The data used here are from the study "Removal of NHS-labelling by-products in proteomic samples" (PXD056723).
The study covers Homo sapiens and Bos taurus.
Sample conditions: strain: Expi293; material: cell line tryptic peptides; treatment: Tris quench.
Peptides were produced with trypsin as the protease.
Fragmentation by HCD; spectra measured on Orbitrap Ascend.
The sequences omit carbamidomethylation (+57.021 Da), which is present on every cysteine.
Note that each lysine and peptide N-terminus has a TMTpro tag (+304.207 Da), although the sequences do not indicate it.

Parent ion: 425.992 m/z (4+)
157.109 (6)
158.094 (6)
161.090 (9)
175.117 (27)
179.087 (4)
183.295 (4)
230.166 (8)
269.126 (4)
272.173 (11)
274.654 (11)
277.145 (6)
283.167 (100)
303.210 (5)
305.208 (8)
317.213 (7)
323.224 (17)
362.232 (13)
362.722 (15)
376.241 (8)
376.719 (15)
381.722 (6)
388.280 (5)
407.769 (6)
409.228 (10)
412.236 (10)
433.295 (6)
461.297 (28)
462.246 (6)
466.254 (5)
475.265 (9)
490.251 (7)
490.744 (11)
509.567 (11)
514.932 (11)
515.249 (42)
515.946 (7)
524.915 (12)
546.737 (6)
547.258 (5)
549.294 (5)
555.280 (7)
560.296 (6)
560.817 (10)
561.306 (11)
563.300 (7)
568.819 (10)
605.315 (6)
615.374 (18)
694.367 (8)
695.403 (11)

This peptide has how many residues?
13 residues in total.

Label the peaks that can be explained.
| m/z | ion |
|---|---|
| 175.117 | y1+ |
| 272.173 | y2+ |
| 283.167 | y4++ |
| 475.265 | y8++ |
| 362.232 | b1+ |
| 461.297 | b2+ |
| 615.374 | b4+ |
| 376.719 | b5++ |
| 412.236 | b6++ |
| 568.819 | b9++ |
| 274.654 | y4-NH3++ |
| 563.300 | y10-H2O++ |
| 561.306 | int PGHAVV |

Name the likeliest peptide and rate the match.
1) GVPGHAVVDHRPR - high, 99%